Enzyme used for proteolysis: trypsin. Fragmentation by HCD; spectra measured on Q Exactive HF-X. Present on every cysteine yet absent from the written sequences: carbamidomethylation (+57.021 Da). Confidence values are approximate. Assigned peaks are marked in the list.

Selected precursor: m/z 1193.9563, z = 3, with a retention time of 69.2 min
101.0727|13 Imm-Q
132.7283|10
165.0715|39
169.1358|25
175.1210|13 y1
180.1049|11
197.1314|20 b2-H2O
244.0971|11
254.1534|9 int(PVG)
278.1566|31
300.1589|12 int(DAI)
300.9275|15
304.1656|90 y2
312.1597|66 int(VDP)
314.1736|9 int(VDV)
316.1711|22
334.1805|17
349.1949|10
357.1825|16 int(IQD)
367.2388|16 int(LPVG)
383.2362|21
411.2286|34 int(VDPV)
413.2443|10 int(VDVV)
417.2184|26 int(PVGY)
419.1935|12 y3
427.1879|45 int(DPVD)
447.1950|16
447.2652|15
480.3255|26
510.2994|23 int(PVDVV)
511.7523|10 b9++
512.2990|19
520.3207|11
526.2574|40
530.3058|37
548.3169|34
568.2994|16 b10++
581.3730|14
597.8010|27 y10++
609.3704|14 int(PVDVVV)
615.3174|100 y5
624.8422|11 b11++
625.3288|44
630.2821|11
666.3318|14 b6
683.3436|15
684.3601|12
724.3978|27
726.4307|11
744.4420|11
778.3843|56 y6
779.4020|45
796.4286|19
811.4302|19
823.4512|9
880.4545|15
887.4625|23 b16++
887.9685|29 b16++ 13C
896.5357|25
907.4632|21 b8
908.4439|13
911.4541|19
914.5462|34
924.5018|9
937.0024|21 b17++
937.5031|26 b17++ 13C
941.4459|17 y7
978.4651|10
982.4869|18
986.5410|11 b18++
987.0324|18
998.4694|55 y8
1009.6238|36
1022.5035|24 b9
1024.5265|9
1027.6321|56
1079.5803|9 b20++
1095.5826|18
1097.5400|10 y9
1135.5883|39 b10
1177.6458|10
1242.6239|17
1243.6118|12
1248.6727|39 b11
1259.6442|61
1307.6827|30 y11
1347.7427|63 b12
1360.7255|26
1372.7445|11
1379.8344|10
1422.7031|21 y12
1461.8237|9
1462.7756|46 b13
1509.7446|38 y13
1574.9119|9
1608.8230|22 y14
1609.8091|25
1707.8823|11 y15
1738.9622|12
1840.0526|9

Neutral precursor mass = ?
The m/z less the proton mass (1.00728), all multiplied by 3, is 3578.847 Da.

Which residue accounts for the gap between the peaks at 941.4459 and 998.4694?
Observed 57.0235, residue mass 57.0215, matched to glycine (G).

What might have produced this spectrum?
LTHQDAIQDLLVDPVDVVVSDLPVGYYPVDER
Certainty: 0.90

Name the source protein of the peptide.
Class I SAM-dependent methyltransferase (MX635_05005, A0AAW8RC00, Carnobacterium divergens), residues 179 to 210 (not unique: other genes encoding it, 1).

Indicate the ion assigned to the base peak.
Peak m/z 615.3174 -> y5: the last 5 residues (PVDER), charge 1+.